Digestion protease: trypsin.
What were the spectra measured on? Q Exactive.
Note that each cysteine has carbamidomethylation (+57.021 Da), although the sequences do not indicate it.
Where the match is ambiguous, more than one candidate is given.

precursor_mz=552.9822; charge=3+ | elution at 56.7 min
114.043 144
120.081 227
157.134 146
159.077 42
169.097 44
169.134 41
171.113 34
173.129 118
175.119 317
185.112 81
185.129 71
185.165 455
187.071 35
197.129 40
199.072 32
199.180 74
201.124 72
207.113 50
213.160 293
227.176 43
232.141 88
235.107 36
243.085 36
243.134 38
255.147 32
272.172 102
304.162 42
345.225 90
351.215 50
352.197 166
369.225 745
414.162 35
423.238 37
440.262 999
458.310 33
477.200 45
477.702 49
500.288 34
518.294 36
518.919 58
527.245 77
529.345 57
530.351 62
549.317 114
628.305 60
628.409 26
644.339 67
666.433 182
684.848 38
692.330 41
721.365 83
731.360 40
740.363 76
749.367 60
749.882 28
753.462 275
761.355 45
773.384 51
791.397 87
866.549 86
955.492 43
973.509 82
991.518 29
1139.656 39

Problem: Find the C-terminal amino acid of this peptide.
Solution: Arginine [R].

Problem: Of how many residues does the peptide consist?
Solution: Length: 16 residues.

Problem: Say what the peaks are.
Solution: 175.119 is y1 +R; 272.172 is y2 +P; 369.225 is y3 +P; 185.112 is y3^2+; 440.262 is y4 +A; 666.433 is y6 +LI; 753.462 is y7 +S; 866.549 is y8 +L; 1139.656 is y11 +GSE; 213.160 is b2 +VL; 518.294 is b5 +FSA; 791.397 is b8 +GSE; 991.518 is b10 +LS; 255.147 is y2-NH3; 351.215 is y3-H2O; 352.197 is y3-NH3; 423.238 is y4-NH3; 500.288 is b5-H2O; 644.339 is b7-H2O; 773.384 is b8-H2O; 973.509 is b10-H2O; 185.165 is a2; 157.134 is int IA-CO; 159.077 is int SA; 169.097 is int AP; 173.129 is int LS-CO; 185.129 is int IA; 199.180 is int LI-CO; 201.124 is int LS; 207.113 is int FS-CO; 227.176 is int LI; 235.107 is int FS; 243.134 is int EL; 120.081 is immonium F

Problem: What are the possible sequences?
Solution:
#1 VLFSAGSELSLIAPPR	almost certain

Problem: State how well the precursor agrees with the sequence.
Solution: Calculation gives m/z 552.9822, hence an error of +0.1 ppm.

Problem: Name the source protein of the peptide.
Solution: Oxidoreductase (FRAAL5341, Q0REX8), residues 260 to 275.